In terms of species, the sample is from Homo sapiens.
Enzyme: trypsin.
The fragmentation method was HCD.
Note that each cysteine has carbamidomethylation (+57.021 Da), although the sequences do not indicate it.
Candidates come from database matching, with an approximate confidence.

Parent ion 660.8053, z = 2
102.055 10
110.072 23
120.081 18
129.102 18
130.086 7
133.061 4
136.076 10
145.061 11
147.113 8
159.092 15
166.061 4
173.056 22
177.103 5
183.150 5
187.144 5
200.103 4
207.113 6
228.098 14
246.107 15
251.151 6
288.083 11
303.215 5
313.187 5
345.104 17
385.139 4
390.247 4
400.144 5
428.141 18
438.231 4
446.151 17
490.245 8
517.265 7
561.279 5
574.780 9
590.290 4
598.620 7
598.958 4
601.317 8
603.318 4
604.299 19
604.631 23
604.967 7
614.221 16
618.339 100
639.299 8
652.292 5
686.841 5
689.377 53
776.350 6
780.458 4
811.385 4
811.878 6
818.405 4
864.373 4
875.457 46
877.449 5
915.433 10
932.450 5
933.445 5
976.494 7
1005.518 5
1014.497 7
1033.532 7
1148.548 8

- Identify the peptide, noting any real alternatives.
  (carb)-EDGTWAPMRSK (confident, 99%)

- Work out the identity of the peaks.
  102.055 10 immonium E
110.072 23 ?
120.081 18 ?
129.102 18 y1-H2O+
130.086 7 y1-NH3+
133.061 4 ?
136.076 10 ?
145.061 11 a1+
147.113 8 y1+
159.092 15 immonium W
166.061 4 ?
173.056 22 b1+
177.103 5 ?
183.150 5 ?
187.144 5 ?
200.103 4 ?
207.113 6 ?
228.098 14 ?
246.107 15 ?
251.151 6 ?
288.083 11 b2+
303.215 5 ?
313.187 5 ?
345.104 17 b3+
385.139 4 ?
390.247 4 y3+
400.144 5 ?
428.141 18 b4-H2O+
438.231 4 y7++
446.151 17 b4+
490.245 8 ?
517.265 7 y9++
561.279 5 ?
574.780 9 y10++
590.290 4 ?
598.620 7 ?
598.958 4 ?
601.317 8 y5-NH3+
603.318 4 ?
604.299 19 ?
604.631 23 ?
604.967 7 ?
614.221 16 b5-H2O+
618.339 100 y5+
639.299 8 ?
652.292 5 prec-NH3++
686.841 5 ?
689.377 53 y6+
776.350 6 ?
780.458 4 ?
811.385 4 ?
811.878 6 ?
818.405 4 ?
864.373 4 ?
875.457 46 y7+
877.449 5 ?
915.433 10 ?
932.450 5 ?
933.445 5 ?
976.494 7 ?
1005.518 5 ?
1014.497 7 ?
1033.532 7 y9+
1148.548 8 y10+

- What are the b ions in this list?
  b1, b2, b3 and b4.

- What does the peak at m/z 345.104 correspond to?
  m/z 345.104 represents b3+, namely the first 3 residues (EDG), charge 1+.

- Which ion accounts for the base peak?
  m/z 618.339 corresponds to y5+, i.e. the last 5 residues (PMRSK), charge 1+.

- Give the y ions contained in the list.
  y1, y3, y5, y6, y7, y9 and y10.